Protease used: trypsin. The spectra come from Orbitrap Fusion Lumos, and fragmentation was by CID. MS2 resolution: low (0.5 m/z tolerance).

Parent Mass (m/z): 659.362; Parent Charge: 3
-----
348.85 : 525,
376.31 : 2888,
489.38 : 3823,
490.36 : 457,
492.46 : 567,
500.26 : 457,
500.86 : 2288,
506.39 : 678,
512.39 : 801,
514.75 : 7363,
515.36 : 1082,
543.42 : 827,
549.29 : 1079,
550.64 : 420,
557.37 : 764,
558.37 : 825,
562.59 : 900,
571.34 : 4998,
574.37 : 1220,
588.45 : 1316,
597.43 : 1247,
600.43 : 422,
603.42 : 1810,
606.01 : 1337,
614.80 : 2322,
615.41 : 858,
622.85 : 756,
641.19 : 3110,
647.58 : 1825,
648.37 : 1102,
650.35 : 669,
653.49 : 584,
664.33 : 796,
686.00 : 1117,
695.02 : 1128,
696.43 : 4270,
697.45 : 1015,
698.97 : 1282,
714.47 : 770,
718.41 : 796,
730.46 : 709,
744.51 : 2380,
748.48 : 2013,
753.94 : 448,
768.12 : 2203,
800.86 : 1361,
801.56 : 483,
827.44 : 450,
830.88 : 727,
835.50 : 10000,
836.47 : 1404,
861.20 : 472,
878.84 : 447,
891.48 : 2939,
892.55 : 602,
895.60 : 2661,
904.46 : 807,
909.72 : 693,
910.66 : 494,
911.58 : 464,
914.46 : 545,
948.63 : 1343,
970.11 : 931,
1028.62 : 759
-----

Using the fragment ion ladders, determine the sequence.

The neutral mass of the precursor (m/z 659.362, 3+) is 1975.064 Da.

The y ladder begins at 19.018 (water plus a proton) and is read from the C-terminus:
y1 376.31: +357.29 = K(+229.16)
y2 489.38: +113.07 = L/I
y3 588.45: +99.07 = V
y4 748.48: +160.03 = C(+57.02)
y5 835.50: +87.02 = S
y6 948.63: +113.13 = L/I
Subtract the last y ion from the whole peptide (MH+): 1027.44 = an unassigned stretch

b series, N-terminal residue first, counted from a proton (1.007):
b? 549.29: +548.28 = a gap (could be R + Y, after taking off the terminal +229.16, in either order)
b? 664.33: +115.04 = D
b? 891.48: +227.15 = a gap (could be A + R, or L/I + N, or Q + V, in either order)
b? 1028.62: +137.14 = H

So far the sequence reads [548.28 Da]D[227.15 Da]HLSC[Carbamidomethyl]VLK[TMT6plex], with masses in place of the unread parts. L is written for L/I.

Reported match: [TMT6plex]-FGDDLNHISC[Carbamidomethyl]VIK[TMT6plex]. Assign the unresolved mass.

- [TMT6plex]-FGD: calculated 548.280, observed 548.28
- LN: calculated 227.127, observed 227.15
The whole peptide comes to 1975.060 Da, against 1975.064 measured.

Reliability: confident
Peak assignments: 376.31 [y1]; 489.38 [y2]; 490.36 [y2 isotope]; 514.75 [b7++]; 543.42 [y7++]; 549.29 [b3]; 571.34 [b8++]; 588.45 [y3]; 600.43 [y8++]; 606.01 [b9-H2O++]; 614.80 [b9++]; 664.33 [b4]; 686.00 [b10-H2O++]; 695.02 [b10++]; 714.47 [y10++]; 730.46 [y4-H2O]; 744.51 [b11++]; 748.48 [y4]; 800.86 [b12++ or y12++]; 835.50 [y5]; 836.47 [y5 isotope]; 891.48 [b6]; 892.55 [b6 isotope]; 948.63 [y6]; 1028.62 [b7]